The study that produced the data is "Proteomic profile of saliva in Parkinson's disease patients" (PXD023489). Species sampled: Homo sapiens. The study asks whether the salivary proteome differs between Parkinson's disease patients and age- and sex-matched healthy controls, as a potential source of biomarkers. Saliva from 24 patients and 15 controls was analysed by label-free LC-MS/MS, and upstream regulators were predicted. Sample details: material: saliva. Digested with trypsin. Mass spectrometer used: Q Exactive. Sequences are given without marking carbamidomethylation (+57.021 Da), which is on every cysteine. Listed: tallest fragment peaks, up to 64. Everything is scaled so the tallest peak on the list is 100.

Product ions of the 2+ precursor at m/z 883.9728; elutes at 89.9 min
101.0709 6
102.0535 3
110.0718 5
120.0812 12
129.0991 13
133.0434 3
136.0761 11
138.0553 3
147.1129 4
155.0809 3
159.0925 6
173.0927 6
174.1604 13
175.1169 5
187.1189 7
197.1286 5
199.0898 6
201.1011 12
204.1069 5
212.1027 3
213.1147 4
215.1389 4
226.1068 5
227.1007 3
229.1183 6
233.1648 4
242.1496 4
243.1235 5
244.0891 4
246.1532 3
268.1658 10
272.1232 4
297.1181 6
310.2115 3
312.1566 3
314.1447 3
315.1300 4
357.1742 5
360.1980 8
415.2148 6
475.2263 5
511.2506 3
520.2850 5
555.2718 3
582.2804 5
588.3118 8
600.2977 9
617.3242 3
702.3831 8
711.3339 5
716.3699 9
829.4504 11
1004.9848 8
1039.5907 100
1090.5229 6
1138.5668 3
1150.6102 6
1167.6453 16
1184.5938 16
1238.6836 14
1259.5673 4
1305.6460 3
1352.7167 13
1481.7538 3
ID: ATIENAQPILQIDNAR, very strong, 99%
Modified residues: none
Theoretical neutral mass: 1765.9323 Da
Intensity explained: 60%
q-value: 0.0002
Peptide ends: one end was not made by the enzyme
Peak annotations: 175.1169 is y1; 246.1532 is y2; 360.1980 is y3; 475.2263 is y4; 588.3118 is y5; 716.3699 is y6; 829.4504 is y7; 1039.5907 is y9; 1167.6453 is y10; 1238.6836 is y11; 1352.7167 is y12; 1481.7538 is y13; 173.0927 is b2; 415.2148 is b4; 600.2977 is b6; 1150.6102 is y10-NH3; 155.0809 is b2-H2O; 268.1658 is b3-H2O; 511.2506 is b5-H2O; 582.2804 is b6-H2O; 711.3339 is b7-NH3; 197.1286 is TI-H2O internal; 215.1389 is TI internal; 229.1183 is ID internal; 242.1496 is LQ internal; 297.1181 is ENA-H2O internal; 314.1447 is NAQ internal; 315.1300 is ENA internal; 357.1742 is IEN internal; 101.0709 is imm(Q); 102.0535 is imm(E)